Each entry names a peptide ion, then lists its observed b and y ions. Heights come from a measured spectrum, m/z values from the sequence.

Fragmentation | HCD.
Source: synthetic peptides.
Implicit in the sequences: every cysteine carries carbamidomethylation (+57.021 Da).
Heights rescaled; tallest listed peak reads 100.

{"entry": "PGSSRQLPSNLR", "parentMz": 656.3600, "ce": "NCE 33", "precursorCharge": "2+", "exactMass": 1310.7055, "peak_mz": [155.081, 175.119, 242.114, 412.225, 485.247, 512.762, 569.304, 586.331, 699.415, 726.389, 827.473, 1024.517, 1137.601], "y": [12, 100, 9, 12, 11, 13, 26, 62, 30, 47, 33, 23, 27], "ann": ["b2", "y1", "b3", "b8++", "b5", "b10++", "b11++", "y5", "y6", "b7", "y7", "b10", "b11"]}

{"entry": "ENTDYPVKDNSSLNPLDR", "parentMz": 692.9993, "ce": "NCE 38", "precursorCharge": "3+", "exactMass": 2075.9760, "peak_mz": [175.119, 244.093, 250.645, 290.146, 403.230, 474.227, 500.283, 614.326, 629.823, 727.410, 727.884, 809.415, 814.442, 901.474, 1015.517, 1130.544, 1258.639, 1357.707, 1454.760], "y": [85, 19, 11, 12, 8, 8, 100, 53, 23, 31, 14, 8, 26, 21, 29, 41, 23, 9, 7], "ann": ["y1", "b2", "y4++", "y2", "y3", "b8++", "y4", "y5", "y11++", "y6", "y13++", "y14++", "y7", "y8", "y9", "y10", "y11", "y12", "y13"]}

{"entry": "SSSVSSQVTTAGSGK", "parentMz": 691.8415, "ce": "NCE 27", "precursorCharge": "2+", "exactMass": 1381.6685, "peak_mz": [147.113, 175.071, 204.134, 262.103, 291.166, 348.188, 361.172, 419.225, 448.204, 468.243, 511.759, 520.273, 535.236, 561.293, 604.810, 621.320, 648.326, 663.294, 720.389, 762.363, 848.447, 863.411, 935.479, 1022.511, 1121.580, 1208.612], "y": [2, 9, 6, 13, 5, 16, 11, 10, 8, 2, 3, 14, 3, 5, 6, 43, 2, 3, 32, 6, 22, 2, 44, 100, 11, 7], "ann": ["y1", "b2", "y2", "b3", "y3", "y4", "b4", "y5", "b5", "y10++", "y11++", "y6", "b6", "y12++", "y13++", "y7", "y14++", "b7", "y8", "b8", "y9", "b9", "y10", "y11", "y12", "y13"]}

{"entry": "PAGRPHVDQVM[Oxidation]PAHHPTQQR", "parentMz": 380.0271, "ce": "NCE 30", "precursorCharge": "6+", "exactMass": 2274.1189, "peak_mz": [169.097, 175.119, 277.480, 303.178, 308.669, 315.172, 320.167, 358.204, 382.220, 383.701, 415.717, 431.236, 452.231, 479.746, 487.749, 529.281, 532.284, 536.276, 616.331, 629.337, 766.395, 830.427], "y": [7, 24, 10, 18, 29, 23, 10, 10, 6, 15, 49, 37, 16, 100, 6, 24, 32, 21, 11, 90, 15, 9], "ann": ["b2", "y1", "b8+++", "y2", "b6++", "y5++", "b9+++", "b7++", "b4", "y6++", "b8++", "y3", "y7++", "b9++", "y8++", "b10++", "y4", "y9++", "b6", "y5", "y6", "b8"]}

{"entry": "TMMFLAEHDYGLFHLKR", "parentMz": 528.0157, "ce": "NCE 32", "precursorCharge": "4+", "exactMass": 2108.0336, "peak_mz": [175.119, 233.095, 277.182, 303.214, 350.716, 364.136, 407.258, 416.298, 429.232, 435.769, 472.246, 495.925, 517.301, 533.619, 553.357, 574.814, 582.642, 626.322, 643.344, 670.003, 700.425, 707.865, 743.383, 799.926, 813.509, 870.531, 873.460, 938.980, 1033.594, 1148.621, 1285.680], "y": [26, 52, 20, 13, 12, 6, 3, 26, 13, 6, 5, 26, 16, 48, 33, 16, 46, 47, 72, 4, 21, 34, 100, 90, 4, 19, 47, 6, 21, 16, 3], "ann": ["y1", "b2", "y4++", "y2", "y5++", "b3", "y6++", "y3", "y10+++", "y7++", "y11+++", "y12+++", "y8++", "y13+++", "y4", "y9++", "y14+++", "y15+++", "y10++", "y16+++", "y5", "y11++", "y12++", "y13++", "y6", "y7", "y14++", "y15++", "y8", "y9", "y10"]}

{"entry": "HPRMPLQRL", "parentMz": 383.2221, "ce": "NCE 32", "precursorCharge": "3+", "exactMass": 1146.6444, "peak_mz": [132.102, 196.114, 235.119, 261.634, 288.203, 310.160, 313.703, 391.220, 416.262, 457.274, 505.800, 522.261, 529.346, 626.398, 732.397, 757.439], "y": [12, 7, 1, 3, 2, 3, 1, 1, 10, 2, 100, 1, 5, 18, 2, 14], "ann": ["y1", "b3++", "b2", "b4++", "y2", "b5++", "y5++", "b3", "y3", "y7++", "y8++", "b4", "y4", "y5", "b6", "y6"]}

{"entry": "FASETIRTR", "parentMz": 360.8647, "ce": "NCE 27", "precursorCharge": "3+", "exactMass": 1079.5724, "peak_mz": [175.119, 219.113, 273.180, 276.167, 323.703, 388.225, 431.741, 467.259, 545.352, 646.399], "y": [3, 4, 1, 1, 8, 5, 83, 100, 1, 1], "ann": ["y1", "b2", "y4++", "y2", "y5++", "y6++", "y7++", "y8++", "y4", "y5"]}

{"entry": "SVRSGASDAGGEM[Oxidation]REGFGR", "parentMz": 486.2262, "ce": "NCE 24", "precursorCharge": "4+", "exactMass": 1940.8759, "peak_mz": [187.108, 232.140, 244.135, 279.653, 323.169, 343.209, 352.163, 361.191, 371.170, 380.683, 394.849, 416.201, 430.241, 433.191, 434.708, 444.712, 462.202, 487.262, 499.230, 527.740, 556.251, 558.299, 565.273, 585.932, 591.770, 645.331, 649.283, 692.799, 760.358, 831.396], "y": [2, 1, 1, 3, 4, 2, 3, 1, 5, 13, 9, 8, 1, 2, 5, 2, 2, 4, 6, 22, 100, 15, 1, 6, 40, 8, 21, 7, 20, 2], "ann": ["b2", "y2", "b5++", "b6++", "b7++", "b3", "y9+++", "y6++", "y10+++", "b8++", "y11+++", "b9++", "b4", "y12+++", "y7++", "b10++", "y13+++", "b5", "y8++", "y9++", "y10++", "b6", "y5", "y17+++", "y11++", "b7", "y12++", "y13++", "b8", "b9"]}

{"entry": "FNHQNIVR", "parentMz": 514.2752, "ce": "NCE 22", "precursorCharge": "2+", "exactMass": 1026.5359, "peak_mz": [175.119, 262.119, 274.187, 383.720, 387.271, 399.178, 440.741, 501.314, 527.236, 629.373, 641.279, 754.363, 766.432, 853.432], "y": [10, 13, 4, 100, 3, 14, 21, 11, 6, 25, 2, 4, 25, 7], "ann": ["y1", "b2", "y2", "y6++", "y3", "b3", "y7++", "y4", "b4", "y5", "b5", "b6", "y6", "b7"]}

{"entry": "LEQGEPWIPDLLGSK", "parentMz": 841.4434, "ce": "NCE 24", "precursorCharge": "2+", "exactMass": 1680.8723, "peak_mz": [147.113, 234.145, 243.134, 291.166, 371.193, 404.250, 428.214, 517.334, 557.257, 563.319, 627.840, 632.361, 654.309, 720.380, 729.414, 784.901, 840.389, 842.498, 953.473, 1028.578, 1125.630, 1165.552, 1254.673, 1278.636, 1311.694, 1391.721, 1439.753], "y": [1, 1, 8, 5, 9, 2, 5, 2, 31, 7, 1, 1, 1, 10, 47, 1, 4, 7, 14, 3, 100, 1, 3, 1, 11, 2, 2], "ann": ["y1", "y2", "b2", "y3", "b3", "y4", "b4", "y5", "b5", "y10++", "y11++", "y6", "b6", "y13++", "y7", "y14++", "b7", "y8", "b8", "y9", "y10", "b10", "y11", "b11", "y12", "b12", "y13"]}

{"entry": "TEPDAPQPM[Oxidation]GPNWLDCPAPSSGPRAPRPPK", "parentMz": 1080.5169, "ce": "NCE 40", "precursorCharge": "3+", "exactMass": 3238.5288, "peak_mz": [147.113, 231.098, 244.166, 341.218, 514.214, 594.372, 623.854, 665.409, 707.899, 787.915, 845.428, 901.970, 995.010, 1100.558, 1129.068, 1574.822], "y": [3, 14, 9, 23, 8, 14, 9, 7, 22, 100, 16, 13, 8, 9, 12, 9], "ann": ["y1", "b2", "y2", "y3", "b5", "y5", "y12++", "y6", "y14++", "y15++", "y16++", "y17++", "y18++", "y20++", "y21++", "y15"]}

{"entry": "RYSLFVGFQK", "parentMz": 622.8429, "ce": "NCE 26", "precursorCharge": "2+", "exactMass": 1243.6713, "peak_mz": [147.113, 275.171, 320.172, 412.227, 422.240, 479.261, 485.761, 520.288, 578.330, 667.356, 725.398, 766.425, 823.446, 838.482, 925.514, 970.515, 1088.578, 1098.573], "y": [47, 32, 2, 16, 15, 48, 9, 11, 18, 37, 9, 71, 74, 2, 7, 100, 10, 77], "ann": ["y1", "y2", "b2", "b7++", "y3", "y4", "b8++", "b4", "y5", "b5", "y6", "b6", "b7", "y7", "y8", "b8", "y9", "b9"]}